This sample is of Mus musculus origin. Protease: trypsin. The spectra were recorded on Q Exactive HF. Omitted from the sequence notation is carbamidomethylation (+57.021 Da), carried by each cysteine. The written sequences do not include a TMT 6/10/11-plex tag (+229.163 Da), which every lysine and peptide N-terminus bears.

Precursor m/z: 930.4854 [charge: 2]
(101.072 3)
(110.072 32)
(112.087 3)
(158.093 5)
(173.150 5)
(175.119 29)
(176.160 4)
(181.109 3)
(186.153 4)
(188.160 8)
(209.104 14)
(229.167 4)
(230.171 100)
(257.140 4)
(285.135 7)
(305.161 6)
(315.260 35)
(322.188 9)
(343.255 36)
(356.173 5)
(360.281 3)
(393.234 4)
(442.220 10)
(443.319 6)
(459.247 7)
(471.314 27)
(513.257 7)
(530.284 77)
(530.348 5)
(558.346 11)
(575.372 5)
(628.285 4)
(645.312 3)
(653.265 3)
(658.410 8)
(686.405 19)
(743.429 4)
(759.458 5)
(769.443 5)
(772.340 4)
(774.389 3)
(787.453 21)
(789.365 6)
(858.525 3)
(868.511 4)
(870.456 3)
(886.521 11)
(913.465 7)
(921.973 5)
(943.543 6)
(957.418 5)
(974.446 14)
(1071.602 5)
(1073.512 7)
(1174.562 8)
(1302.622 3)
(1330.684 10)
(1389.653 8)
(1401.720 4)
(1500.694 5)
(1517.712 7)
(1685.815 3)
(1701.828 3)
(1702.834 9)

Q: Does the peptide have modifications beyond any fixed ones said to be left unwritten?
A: No, none.

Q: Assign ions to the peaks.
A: 175.119 [y1], 322.188 [y2], 459.247 [y3], 530.284 [y4], 645.312 [y5], 789.365 [y7], 974.446 [y9], 1073.512 [y10], 1174.562 [y11], 1302.622 [y12], 1389.653 [y13], 1517.712 [y14], 343.255 [b1], 471.314 [b2], 558.346 [b3], 686.405 [b4], 787.453 [b5], 886.521 [b6], 943.543 [b7], 1071.602 [b8], 1330.684 [b11], 1401.720 [b12], 158.093 [y1-NH3], 305.161 [y2-NH3], 442.220 [y3-NH3], 513.257 [y4-NH3], 628.285 [y5-NH3], 772.340 [y7-NH3], 957.418 [y9-NH3], 1500.694 [y14-NH3], 769.443 [b5-H2O], 868.511 [b6-H2O], 315.260 [a1], 443.319 [a2], 530.348 [a3], 658.410 [a4], 759.458 [a5], 858.525 [a6], 921.973 [precursor-NH3 2+], 181.109 [int. AH-CO], 209.104 [int. AH], 257.140 [int. HF-CO], 285.135 [int. HF], 356.173 [int. AHF], 101.072 [immonium Q], 110.072 [immonium H], 112.087 [immonium R-NH3], 230.171 [tag ion]

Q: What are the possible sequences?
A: {"IQSQTVGQGSDAHFR": 0.99}

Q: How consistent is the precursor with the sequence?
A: The calculated m/z is 930.4817, so the error is +4.0 ppm.

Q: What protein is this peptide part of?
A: Titin (Ttn, A2ASS6), residues 2090 to 2104.